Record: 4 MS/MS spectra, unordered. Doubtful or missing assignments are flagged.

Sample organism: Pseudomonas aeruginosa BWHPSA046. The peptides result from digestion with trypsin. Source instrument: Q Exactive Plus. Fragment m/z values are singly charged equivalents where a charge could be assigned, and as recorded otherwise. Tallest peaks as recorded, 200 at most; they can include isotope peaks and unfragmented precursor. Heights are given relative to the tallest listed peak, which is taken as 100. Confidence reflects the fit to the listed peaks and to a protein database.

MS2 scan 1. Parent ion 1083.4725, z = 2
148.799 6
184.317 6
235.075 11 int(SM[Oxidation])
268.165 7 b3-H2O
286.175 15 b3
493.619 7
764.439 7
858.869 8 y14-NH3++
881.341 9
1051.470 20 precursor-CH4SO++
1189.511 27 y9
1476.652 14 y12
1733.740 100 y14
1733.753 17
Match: VVSM[Oxidation]PC[Carbamidomethyl]TSVYEQQDESYK [0.60]
Measured neutral mass: 2164.930 Da

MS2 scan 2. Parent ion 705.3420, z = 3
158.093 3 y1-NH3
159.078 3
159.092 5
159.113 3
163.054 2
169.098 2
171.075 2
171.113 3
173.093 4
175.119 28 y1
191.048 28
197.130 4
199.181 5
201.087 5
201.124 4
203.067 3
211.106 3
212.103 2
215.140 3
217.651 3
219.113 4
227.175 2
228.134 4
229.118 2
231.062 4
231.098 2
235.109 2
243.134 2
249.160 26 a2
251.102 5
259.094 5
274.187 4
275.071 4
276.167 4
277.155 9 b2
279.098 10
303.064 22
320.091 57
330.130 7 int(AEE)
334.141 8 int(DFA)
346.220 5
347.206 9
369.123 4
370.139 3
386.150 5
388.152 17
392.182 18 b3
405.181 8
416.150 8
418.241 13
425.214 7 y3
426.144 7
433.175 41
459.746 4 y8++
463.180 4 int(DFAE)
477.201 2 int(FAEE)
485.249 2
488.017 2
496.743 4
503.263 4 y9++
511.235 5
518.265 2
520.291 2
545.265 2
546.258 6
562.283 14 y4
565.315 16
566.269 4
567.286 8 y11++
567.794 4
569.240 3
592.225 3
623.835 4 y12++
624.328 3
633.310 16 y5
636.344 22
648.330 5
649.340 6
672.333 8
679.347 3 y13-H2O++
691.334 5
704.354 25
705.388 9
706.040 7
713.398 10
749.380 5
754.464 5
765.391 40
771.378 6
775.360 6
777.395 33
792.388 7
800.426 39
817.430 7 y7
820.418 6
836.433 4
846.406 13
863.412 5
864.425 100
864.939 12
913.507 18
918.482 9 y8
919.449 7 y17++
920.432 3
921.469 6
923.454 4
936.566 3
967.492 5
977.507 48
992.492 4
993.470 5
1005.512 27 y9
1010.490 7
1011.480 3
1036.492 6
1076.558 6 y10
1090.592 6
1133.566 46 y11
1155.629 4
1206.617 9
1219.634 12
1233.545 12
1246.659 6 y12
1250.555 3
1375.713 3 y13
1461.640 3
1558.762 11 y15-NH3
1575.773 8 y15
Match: LYDFAEELGASTLAAHYSR [0.99]
Modified residues: none | Theoretical neutral mass: 2113.0116 Da | Explained intensity: 24% | Cleavages seen: 14 of 18 | Measured neutral mass: 2113.004 Da

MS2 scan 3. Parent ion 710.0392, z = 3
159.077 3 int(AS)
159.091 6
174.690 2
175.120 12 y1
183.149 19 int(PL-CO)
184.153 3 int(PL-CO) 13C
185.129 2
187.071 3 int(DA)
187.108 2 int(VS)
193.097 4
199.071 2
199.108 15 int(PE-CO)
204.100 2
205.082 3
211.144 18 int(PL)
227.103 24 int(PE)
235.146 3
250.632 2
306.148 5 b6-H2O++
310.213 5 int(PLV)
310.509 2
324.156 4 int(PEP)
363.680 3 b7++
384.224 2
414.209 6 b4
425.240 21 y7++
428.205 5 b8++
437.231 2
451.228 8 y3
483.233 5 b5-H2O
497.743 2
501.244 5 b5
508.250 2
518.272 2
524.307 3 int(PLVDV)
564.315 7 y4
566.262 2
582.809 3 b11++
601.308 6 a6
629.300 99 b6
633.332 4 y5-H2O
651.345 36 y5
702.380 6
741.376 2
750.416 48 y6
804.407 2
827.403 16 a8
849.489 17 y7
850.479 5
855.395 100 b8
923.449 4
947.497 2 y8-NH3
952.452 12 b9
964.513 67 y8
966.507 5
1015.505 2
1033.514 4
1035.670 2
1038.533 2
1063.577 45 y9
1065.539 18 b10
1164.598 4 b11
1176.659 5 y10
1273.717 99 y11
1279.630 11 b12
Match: RDAASQPEPLVDVVSLFER [0.99]
Modified residues: none | Theoretical neutral mass: 2127.0960 Da | Explained intensity: 91% | Cleavages seen: 14 of 18 | Measured neutral mass: 2127.096 Da

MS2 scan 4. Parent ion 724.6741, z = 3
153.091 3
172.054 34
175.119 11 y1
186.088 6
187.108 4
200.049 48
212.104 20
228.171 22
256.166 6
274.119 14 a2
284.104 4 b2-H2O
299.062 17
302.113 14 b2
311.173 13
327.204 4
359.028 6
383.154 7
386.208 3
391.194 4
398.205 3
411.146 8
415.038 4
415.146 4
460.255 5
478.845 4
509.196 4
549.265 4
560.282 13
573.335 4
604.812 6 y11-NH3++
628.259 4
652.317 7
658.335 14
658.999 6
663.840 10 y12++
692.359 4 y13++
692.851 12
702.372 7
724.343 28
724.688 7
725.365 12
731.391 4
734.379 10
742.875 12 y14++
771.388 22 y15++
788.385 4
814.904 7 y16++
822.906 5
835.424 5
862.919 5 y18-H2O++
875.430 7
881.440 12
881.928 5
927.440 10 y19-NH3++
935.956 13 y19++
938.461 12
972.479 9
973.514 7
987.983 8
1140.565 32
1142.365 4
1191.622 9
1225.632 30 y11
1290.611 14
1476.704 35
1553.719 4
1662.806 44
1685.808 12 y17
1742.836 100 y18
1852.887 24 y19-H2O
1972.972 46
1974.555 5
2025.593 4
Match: DWQGGSGTGTPPANLEESGRR [0.99]
Modified residues: none | Theoretical neutral mass: 2170.9992 Da | Explained intensity: 32% | Cleavages seen: 10 of 20 | Measured neutral mass: 2171.000 Da